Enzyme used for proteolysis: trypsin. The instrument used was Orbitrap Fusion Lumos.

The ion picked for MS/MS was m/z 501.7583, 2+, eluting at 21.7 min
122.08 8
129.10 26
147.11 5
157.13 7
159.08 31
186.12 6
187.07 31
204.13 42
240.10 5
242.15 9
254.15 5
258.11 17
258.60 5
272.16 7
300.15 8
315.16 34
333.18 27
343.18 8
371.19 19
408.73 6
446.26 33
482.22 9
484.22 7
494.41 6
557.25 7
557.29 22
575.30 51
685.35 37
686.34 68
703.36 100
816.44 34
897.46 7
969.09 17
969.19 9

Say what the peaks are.
| m/z | ion |
|---|---|
| 147.11 | y1 +K |
| 204.13 | y2 +G |
| 333.18 | y3 +E |
| 446.26 | y4 +I |
| 575.30 | y5 +E |
| 703.36 | y6 +Q |
| 816.44 | y7 +I |
| 408.73 | y7++ |
| 187.07 | b2 +DA |
| 300.15 | b3 +I |
| 557.25 | b5 +QE |
| 129.10 | y1-H2O |
| 186.12 | y2-H2O |
| 315.16 | y3-H2O |
| 557.29 | y5-H2O |
| 685.35 | y6-H2O |
| 686.34 | y6-NH3 |
| 343.18 | y6-H2O++ |
| 159.08 | a2 |
| 272.16 | a3 |
| 240.10 | int QE-H2O |
| 242.15 | int IQ |
| 258.11 | int QE |
| 371.19 | int IQE |

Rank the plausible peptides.
DAIQEIEGK, 99%